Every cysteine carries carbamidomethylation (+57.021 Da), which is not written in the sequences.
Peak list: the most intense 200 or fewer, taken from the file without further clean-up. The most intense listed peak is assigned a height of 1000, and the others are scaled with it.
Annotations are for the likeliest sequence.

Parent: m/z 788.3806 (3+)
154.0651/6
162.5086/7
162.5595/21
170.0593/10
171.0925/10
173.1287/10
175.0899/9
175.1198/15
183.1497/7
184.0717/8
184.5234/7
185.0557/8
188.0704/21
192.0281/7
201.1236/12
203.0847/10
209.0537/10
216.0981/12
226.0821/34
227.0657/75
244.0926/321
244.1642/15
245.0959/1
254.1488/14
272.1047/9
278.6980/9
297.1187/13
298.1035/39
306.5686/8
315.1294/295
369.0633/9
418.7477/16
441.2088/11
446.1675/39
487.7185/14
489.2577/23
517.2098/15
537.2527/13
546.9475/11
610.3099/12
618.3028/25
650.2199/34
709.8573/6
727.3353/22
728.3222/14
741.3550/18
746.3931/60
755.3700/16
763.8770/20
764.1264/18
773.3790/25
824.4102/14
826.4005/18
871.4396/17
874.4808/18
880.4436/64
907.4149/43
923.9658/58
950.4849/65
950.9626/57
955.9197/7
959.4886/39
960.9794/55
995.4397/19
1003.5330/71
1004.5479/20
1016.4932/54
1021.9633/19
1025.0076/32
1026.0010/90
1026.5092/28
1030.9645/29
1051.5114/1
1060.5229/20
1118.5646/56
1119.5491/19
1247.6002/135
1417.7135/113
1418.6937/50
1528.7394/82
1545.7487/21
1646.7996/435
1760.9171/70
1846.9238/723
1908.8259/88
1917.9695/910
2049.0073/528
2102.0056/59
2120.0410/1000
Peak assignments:
175.1198  y1
489.2577  y3
618.3028  y4
746.3931  y5
874.4808  y6
1003.5330  y7
1118.5646  y8
1247.6002  y9
1417.7135  y11
1545.7487  y12
773.3790  y12^2
1646.7996  y13
880.4436  y14^2
1846.9238  y15
923.9658  y15^2
1917.9695  y16
959.4886  y16^2
2049.0073  y17
1025.0076  y17^2
2120.0410  y18
1060.5229  y18^2
244.0926  b2
315.1294  b3
446.1675  b4
517.2098  b5
1528.7394  y12-NH3
871.4396  y14-H2O^2
950.4849  y16-H2O^2
950.9626  y16-NH3^2
1016.4932  y17-NH3^2
2102.0056  y18-H2O
1051.5114  y18-H2O^2
226.0821  b2-H2O
227.0657  b2-NH3
297.1187  b3-H2O
298.1035  b3-NH3
216.0981  a2
173.1287  SL-CO internal
175.0899  AM-CO internal
201.1236  SL internal
203.0847  AM internal
245.0959  b2 13C
Proposed sequence: DQAMASLTQGIEDEKKEQWR
Assignment confidence: very strong
Other contenders: none close
PTMs: none | Theoretical neutral mass: 2362.1223 Da | Precursor mass error: -1.0 ppm | Matched intensity: 85%

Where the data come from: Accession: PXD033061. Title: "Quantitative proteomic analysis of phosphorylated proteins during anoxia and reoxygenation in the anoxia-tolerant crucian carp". The sample comes from Carassius carassius. Experimental condition: material: brain; extract: phosphopeptides (TiO2 enrichment). The digesting enzyme was trypsin. Which instrument? Q Exactive.